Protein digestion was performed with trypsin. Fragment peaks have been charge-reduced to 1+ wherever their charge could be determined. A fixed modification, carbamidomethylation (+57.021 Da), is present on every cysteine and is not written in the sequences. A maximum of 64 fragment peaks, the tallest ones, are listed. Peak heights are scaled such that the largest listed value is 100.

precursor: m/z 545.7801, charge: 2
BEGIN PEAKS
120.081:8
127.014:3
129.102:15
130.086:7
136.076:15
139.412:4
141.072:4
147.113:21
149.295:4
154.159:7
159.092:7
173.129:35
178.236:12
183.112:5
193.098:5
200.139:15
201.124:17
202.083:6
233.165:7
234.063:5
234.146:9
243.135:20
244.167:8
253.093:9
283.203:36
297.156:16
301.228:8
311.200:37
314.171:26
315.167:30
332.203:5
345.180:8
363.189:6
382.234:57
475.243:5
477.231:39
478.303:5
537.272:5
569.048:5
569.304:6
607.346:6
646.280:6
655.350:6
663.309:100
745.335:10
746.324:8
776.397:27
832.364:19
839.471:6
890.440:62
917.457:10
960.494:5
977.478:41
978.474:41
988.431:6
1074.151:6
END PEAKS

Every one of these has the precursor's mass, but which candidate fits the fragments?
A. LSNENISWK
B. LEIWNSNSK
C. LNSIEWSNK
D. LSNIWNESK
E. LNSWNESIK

D: LSNIWNESK. b and y ions matched in the spectrum: 6 for A, 4 for B, 5 for C, 10 for D and 4 for E.

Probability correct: 0.99
Identified fragments: 663.309 y5, 890.440 y7, 978.474 y8 13C, 977.478 y8, 477.231 y4, 173.129 a2, 315.167 b3, 776.397 y6, 147.113 y1, 201.124 b2, 297.156 b3-H2O, 129.102 y1-H2O, 234.146 y2, 345.180 y3-H2O, 159.092 imm W, 130.086 y1-NH3, 363.189 y3, 646.280 y5-NH3, 202.083 internal-SN, 537.272 p-NH3²⁺, 183.112 b2-H2O